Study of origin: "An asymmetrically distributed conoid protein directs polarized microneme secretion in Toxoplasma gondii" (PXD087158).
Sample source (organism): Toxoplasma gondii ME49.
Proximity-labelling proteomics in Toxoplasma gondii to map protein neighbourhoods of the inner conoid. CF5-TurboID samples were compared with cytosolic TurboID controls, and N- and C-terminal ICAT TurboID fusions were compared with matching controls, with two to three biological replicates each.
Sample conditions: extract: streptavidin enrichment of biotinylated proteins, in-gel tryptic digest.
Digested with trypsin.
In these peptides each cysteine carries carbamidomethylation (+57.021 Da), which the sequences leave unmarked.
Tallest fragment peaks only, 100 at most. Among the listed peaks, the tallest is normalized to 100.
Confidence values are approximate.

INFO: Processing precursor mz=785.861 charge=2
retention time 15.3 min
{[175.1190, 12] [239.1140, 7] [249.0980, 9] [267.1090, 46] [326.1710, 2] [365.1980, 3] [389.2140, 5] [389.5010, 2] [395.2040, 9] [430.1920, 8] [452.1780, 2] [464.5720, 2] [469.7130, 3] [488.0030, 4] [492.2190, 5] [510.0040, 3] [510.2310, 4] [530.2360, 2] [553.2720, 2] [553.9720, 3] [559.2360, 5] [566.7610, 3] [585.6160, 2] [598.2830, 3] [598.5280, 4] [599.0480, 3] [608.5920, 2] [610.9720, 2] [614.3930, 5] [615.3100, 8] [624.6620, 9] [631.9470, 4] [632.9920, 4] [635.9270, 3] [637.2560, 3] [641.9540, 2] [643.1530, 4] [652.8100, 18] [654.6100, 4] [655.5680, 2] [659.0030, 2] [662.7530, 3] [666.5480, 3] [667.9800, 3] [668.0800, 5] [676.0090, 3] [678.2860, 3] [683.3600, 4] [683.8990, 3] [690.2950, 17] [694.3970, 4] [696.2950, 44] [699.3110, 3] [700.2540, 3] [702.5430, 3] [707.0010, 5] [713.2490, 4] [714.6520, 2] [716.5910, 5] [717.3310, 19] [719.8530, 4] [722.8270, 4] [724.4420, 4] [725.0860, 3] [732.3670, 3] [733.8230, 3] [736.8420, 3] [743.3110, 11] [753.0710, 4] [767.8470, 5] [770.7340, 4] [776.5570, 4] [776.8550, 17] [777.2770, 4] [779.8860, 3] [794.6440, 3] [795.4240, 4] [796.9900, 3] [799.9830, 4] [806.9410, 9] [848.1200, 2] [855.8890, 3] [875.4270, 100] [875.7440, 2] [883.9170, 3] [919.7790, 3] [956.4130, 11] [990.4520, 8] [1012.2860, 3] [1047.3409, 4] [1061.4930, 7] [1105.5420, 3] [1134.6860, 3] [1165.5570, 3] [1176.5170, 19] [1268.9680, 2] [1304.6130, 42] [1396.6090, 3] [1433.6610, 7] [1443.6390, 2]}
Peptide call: HEKDADPYPEVDR
Reliability: confident, 99%
Other contenders: none
PTMs: none | Elemental formula: C67H99N19O25 | Calculated monoisotopic mass: 1569.7059 Da | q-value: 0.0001 | From protein: Acetyl-CoA carboxylase ACC1 (ACC1, S8FE00) | Organism: Toxoplasma gondii | Residues the ladder does not order: P7-Y8, P9-E10, V11-D12
Annotation:
175.1190 y1
389.2140 y3
615.3100 y5
875.4270 y7
990.4520 y8
1061.4930 y9
1176.5170 y10
1304.6130 y11
652.8100 y11++
1433.6610 y12
717.3310 y12++
267.1090 b2
395.2040 b3
510.2310 b4
696.2950 b6
956.4130 b8
1396.6090 b12
598.2830 y5-NH3
249.0980 b2-H2O
492.2190 b4-H2O
678.2860 b6-H2O
690.2950 b12-NH3++
239.1140 a2
776.8550 parent-H2O++
326.1710 int PEV
430.1920 int KDAD